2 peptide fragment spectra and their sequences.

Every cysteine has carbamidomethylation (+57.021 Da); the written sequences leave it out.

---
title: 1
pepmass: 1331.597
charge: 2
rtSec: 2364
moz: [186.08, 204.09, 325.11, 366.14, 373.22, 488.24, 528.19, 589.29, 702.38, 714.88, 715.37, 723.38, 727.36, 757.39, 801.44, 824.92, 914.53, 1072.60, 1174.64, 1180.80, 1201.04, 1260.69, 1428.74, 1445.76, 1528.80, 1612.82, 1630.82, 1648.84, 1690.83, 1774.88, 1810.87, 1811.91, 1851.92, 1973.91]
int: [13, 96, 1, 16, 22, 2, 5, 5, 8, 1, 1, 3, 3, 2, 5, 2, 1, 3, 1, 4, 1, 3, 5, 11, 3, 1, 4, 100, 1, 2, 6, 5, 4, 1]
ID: AN(HexNAc2Hex5)STGTLVITDPTR
Match confidence: fairly confident, 90%
Modifications: an N-glycan of composition HexNAc2Hex5 on N2 | Chemical formula: C106H180N20O58 | From protein: Contactin-1 (CNTN1, Q12860) | Position in protein: 493-506 | Taxon: Homo sapiens
Peak labels: {"186.08": "ox HexNAc-H2O", "204.09": "ox HexNAc", "366.14": "ox HexHexNAc", "373.22": "y3", "488.24": "y4", "528.19": "ox Hex2HexNAc", "589.29": "y5", "702.38": "y6", "723.38": "Y0++", "727.36": "b8-NH3", "801.44": "y7", "824.92": "Y1++", "914.53": "y8", "1072.60": "y10", "1260.69": "y12", "1445.76": "Y0", "1648.84": "Y1", "1851.92": "Y2"}

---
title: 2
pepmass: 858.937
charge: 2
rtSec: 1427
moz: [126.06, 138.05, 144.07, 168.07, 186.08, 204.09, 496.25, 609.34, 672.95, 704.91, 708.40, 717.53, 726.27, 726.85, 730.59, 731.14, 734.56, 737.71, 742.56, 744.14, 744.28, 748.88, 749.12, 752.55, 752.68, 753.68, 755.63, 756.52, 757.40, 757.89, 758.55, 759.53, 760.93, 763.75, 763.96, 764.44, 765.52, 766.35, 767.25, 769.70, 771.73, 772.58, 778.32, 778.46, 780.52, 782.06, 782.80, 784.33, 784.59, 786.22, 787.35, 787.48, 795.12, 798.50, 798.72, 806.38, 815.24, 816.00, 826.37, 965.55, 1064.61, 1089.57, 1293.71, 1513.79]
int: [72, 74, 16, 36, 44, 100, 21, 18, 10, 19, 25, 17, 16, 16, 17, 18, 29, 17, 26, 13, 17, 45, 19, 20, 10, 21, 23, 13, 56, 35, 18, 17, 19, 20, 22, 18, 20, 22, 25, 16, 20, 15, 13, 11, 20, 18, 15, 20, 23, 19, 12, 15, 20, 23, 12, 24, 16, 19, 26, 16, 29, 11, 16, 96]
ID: VTSHAIVKEVTQSD with O-linked sugar of composition HexNAc1 (+203.079 Da) (unlocalised)
Match confidence: fairly confident, 90%
Peak labels: {"138.05": "ox HexNAc fragment", "144.07": "ox HexNAc fragment", "168.07": "ox HexNAc-2H2O", "186.08": "ox HexNAc-H2O", "204.09": "ox HexNAc", "496.25": "b5", "609.34": "b6", "708.40": "b7", "757.40": "Y0++", "806.38": "y7", "965.55": "b9", "1064.61": "b10", "1089.57": "y10", "1293.71": "b12", "1513.79": "Y0"}

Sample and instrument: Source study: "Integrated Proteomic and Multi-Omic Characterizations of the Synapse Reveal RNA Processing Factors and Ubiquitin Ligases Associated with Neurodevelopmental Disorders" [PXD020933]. Species listed for the study: Homo sapiens and Mus musculus. The study maps the composition of the excitatory synapse by proteomics of postsynaptic density (PSD) preparations from human iPSC-derived induced neurons and third-trimester fetal human cortex. It also maps the interactors of the neurodevelopmental disorder proteins CUL3 and DDX3X by immunoprecipitation from adult mouse cortex, with IgG as control. Sample details: strain: hiPSC-derived induced neurons; material: induced neurons; time: 3 weeks; extract: postsynaptic density fraction. Cleavage enzyme: trypsin. Spectra were acquired by HCD fragmentation; the instrument was Q Exactive.